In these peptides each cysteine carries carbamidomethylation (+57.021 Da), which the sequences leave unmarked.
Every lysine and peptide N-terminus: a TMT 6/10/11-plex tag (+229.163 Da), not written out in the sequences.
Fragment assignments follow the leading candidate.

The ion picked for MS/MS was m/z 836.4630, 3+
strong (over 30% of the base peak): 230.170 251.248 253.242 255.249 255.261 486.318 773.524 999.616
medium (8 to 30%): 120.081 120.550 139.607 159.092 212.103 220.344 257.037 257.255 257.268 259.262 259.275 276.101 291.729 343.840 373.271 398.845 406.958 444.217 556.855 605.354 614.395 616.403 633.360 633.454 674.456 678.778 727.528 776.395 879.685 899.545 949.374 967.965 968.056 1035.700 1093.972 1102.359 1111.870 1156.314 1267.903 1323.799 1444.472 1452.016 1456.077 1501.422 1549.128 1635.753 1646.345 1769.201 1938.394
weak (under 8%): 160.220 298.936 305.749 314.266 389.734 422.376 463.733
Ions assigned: {"y_2 +PC": 276.10, "y_3 +K": 633.36, "b_2 +SK": 674.46, "b_3 +V": 773.52, "b_5 +PE": 999.62, "b_6(2+) +L": 556.86, "b_8 +PN": 1323.80, "Imm-F": 120.08, "Imm-W": 159.09, "intact tag": 230.17}
Candidates, best first: {"SKVPELPNFSWMKPC": "99%"}
Modified residues: only the fixed ones
Elemental formula: C107[13C]12H186N23[15N]3O28S2
Mass error: -0.5 ppm
Explained intensity: 31%
Bonds covered: 7 of 14
Taxon: Cyprinodon variegatus
Precursor neutral mass: 2506.367 Da
Specificity: one end was not made by the enzyme
Residues the ladder does not order: S1-K2, P4-E5, P7-N8, F9-M12, P14-C15

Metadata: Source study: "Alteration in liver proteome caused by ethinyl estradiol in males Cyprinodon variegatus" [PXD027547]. The sample was sourced from Cyprinodon variegatus. Sample details: run type: fraction series; material: liver; sex: male; TMT mix: 5 ethinyl estradiol 100 ng/L pools and 5 solvent control (DMSO) pools; time: 7 days exposure. Proteins were cut into peptides with trypsin. The mass spectrometer was LTQ Orbitrap Elite.